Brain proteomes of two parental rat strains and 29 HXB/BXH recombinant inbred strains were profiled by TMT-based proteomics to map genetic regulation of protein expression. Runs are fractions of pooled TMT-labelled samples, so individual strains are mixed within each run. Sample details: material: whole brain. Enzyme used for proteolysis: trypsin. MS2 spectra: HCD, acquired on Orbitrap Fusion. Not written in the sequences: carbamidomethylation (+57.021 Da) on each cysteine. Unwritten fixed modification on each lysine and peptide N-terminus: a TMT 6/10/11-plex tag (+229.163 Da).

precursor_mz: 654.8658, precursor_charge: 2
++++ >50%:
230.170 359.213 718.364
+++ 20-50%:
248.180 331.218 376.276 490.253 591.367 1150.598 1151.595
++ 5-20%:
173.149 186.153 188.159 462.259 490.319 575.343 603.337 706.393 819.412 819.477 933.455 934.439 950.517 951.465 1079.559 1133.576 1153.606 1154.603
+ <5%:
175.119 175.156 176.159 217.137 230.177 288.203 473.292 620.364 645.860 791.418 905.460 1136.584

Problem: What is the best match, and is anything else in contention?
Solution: EMLDTNK
P(correct): 99%
Alternative assignments: none found

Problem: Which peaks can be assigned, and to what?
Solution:
  376.28 y1
  490.32 y2
  591.37 y3
  706.39 y4
  819.48 y5
  950.52 y6
  359.21 b1
  490.25 b2
  603.34 b3
  718.36 b4
  819.41 b5
  933.46 b6
  473.29 y2-NH3
  331.22 a1
  462.26 a2
  575.34 a3
  791.42 a5
  905.46 a6
  645.86 parent-H2O²⁺
  230.17 intact tag

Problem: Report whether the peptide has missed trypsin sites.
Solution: Count: 0.

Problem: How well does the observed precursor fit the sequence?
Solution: A theoretical m/z of 654.8653 puts the error at +0.7 ppm.

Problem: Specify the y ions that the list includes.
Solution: y1, y2, y3, y4, y5 and y6.

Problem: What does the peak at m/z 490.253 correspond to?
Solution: The ion observed at m/z 490.253 is b2. It represents the first 2 residues (EM), charge 1+.